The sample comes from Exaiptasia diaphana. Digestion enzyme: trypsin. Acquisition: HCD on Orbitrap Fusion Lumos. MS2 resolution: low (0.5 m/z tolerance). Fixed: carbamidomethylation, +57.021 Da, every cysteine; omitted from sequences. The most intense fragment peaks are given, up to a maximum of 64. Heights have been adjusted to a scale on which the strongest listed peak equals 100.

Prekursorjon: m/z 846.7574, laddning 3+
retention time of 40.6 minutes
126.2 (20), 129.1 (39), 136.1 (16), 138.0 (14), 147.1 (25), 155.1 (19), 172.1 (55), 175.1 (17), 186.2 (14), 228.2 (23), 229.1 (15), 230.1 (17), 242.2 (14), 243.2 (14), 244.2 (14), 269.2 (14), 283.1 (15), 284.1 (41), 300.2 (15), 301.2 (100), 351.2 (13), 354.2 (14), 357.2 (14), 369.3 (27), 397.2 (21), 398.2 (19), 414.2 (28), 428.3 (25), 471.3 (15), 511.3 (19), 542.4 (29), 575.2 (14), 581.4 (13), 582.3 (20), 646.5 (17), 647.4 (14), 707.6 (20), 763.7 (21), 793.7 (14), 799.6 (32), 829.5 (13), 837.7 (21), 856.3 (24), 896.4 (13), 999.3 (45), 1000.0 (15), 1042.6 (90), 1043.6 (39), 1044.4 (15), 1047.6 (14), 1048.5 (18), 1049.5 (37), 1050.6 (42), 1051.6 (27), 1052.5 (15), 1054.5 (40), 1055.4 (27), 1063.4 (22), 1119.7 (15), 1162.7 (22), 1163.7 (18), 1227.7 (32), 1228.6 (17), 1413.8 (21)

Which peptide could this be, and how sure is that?
GNEIQGTQLAIADGKPQCDNPALK - confident

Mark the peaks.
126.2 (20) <unassigned>, 129.1 (39) <y1-H2O>, 136.1 (16) <unassigned>, 138.0 (14) <unassigned>, 147.1 (25) <y1>, 155.1 (19) <b2-NH3>, 172.1 (55) <b2>, 175.1 (17) <unassigned>, 186.2 (14) <unassigned>, 228.2 (23) <unassigned>, 229.1 (15) <unassigned>, 230.1 (17) <unassigned>, 242.2 (14) <y2-H2O>, 243.2 (14) <unassigned>, 244.2 (14) <unassigned>, 269.2 (14) <unassigned>, 283.1 (15) <b3-H2O>, 284.1 (41) <b3-NH3>, 300.2 (15) <unassigned>, 301.2 (100) <b3>, 351.2 (13) <unassigned>, 354.2 (14) <unassigned>, 357.2 (14) <unassigned>, 369.3 (27) <unassigned>, 397.2 (21) <b4-NH3>, 398.2 (19) <unassigned>, 414.2 (28) <b4>, 428.3 (25) <y4>, 471.3 (15) <unassigned>, 511.3 (19) <unassigned>, 542.4 (29) <y5>, 575.2 (14) <unassigned>, 581.4 (13) <b6-H2O>, 582.3 (20) <b6-NH3>, 646.5 (17) <unassigned>, 647.4 (14) <unassigned>, 707.6 (20) <y13++>, 763.7 (21) <unassigned>, 793.7 (14) <unassigned>, 799.6 (32) <y15++>, 829.5 (13) <unassigned>, 837.7 (21) <unassigned>, 856.3 (24) <y16++>, 896.4 (13) <unassigned>, 999.3 (45) <y19++ or b19++>, 1000.0 (15) <unassigned>, 1042.6 (90) <y9>, 1043.6 (39) <y9 13C>, 1044.4 (15) <unassigned>, 1047.6 (14) <unassigned>, 1048.5 (18) <unassigned>, 1049.5 (37) <unassigned>, 1050.6 (42) <unassigned>, 1051.6 (27) <unassigned>, 1052.5 (15) <unassigned>, 1054.5 (40) <unassigned>, 1055.4 (27) <unassigned>, 1063.4 (22) <y20++>, 1119.7 (15) <y21++>, 1162.7 (22) <unassigned>, 1163.7 (18) <unassigned>, 1227.7 (32) <y11>, 1228.6 (17) <y11 13C>, 1413.8 (21) <y13>

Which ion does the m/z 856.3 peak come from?
m/z 856.3 is assigned as y16++, that is, the last 16 residues (LAIADGKPQCDNPALK), charge 2+.

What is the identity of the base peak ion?
It is b3 at m/z 301.2: the first 3 residues (GNE), charge 1+.

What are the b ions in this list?
b2, b3 and b4.

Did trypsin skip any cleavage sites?
None present.